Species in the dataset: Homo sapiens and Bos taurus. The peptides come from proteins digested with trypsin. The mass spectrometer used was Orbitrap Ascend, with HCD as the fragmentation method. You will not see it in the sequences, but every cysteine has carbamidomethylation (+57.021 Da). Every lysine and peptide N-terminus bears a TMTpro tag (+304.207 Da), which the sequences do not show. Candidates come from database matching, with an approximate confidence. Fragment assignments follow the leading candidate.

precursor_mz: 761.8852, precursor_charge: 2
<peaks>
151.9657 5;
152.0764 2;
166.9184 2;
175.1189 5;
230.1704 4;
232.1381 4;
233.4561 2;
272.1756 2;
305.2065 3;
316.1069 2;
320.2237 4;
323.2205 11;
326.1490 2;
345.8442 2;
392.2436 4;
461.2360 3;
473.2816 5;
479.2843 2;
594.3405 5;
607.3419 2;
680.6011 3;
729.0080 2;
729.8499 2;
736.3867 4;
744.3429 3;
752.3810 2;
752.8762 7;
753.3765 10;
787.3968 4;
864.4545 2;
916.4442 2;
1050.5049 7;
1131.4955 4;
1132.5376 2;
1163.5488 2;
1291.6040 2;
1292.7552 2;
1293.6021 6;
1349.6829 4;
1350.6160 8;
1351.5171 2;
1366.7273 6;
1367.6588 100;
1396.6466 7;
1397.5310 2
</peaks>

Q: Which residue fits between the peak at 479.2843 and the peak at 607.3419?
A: The residue matching the gap of 128.0576 is glutamine (Q), residue mass 128.0586.

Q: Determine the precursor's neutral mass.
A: It is 1521.756 Da, since (m/z − 1.00728) × 2 gives that value.

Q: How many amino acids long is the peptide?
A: It contains 11 residues.

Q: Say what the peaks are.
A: 175.1189 = y1 +R; 232.1381 = y2 +G; 473.2816 = y4 +LQ; 787.3968 = y7 +QGE; 916.4442 = y8 +E; 392.2436 = b1 +S; 479.2843 = b2 +S; 607.3419 = b3 +Q; 736.3867 = b4 +E; 864.4545 = b5 +Q; 1050.5049 = b7 +GE; 752.8762 = parent-H2O++; 753.3765 = parent-NH3++

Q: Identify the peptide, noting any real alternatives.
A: SSQEQGELQGR
Conf.: high, 99%

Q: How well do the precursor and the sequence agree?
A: The theoretical value, m/z 761.8927, yields a relative error of -9.8 ppm.

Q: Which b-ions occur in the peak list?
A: b1, b2, b3, b4, b5 and b7.